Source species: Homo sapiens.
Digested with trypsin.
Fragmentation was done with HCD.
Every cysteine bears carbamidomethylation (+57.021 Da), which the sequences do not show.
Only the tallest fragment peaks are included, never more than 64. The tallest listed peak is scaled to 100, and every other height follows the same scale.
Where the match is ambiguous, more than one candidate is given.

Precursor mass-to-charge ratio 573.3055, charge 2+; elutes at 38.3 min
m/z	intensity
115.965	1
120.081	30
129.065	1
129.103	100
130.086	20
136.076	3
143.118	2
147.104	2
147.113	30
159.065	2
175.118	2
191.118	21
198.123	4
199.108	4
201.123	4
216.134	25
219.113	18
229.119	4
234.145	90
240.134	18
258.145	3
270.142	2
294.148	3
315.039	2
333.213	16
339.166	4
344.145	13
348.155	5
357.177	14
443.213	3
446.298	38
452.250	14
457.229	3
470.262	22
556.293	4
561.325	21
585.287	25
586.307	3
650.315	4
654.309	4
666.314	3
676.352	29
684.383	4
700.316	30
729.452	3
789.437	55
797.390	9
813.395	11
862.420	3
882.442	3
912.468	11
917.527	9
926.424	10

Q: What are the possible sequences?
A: [+42.0106]-GEKLDDLVSK
Confidence: 99%

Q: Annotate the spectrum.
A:
| m/z | ion |
|---|---|
| 147.113 | y_1 |
| 234.145 | y_2 |
| 333.213 | y_3 |
| 446.298 | y_4 |
| 561.325 | y_5 |
| 676.352 | y_6 |
| 789.437 | y_7 |
| 917.527 | y_8 |
| 357.177 | b_3 |
| 470.262 | b_4 |
| 585.287 | b_5 |
| 700.316 | b_6 |
| 813.395 | b_7 |
| 912.468 | b_8 |
| 129.103 | y_1-H2O |
| 130.086 | y_1-NH3 |
| 216.134 | y_2-H2O |
| 339.166 | b_3-H2O |
| 452.250 | b_4-H2O |
| 201.123 | int(LD-CO) |
| 229.119 | int(LD) |
| 240.134 | int(EK-H2O) |
| 258.145 | int(EK) |
| 344.145 | int(LDD) |
| 443.213 | int(DDLV) |
| 457.229 | int(LDDL) |

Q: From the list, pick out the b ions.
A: b3, b4, b5, b6, b7 and b8.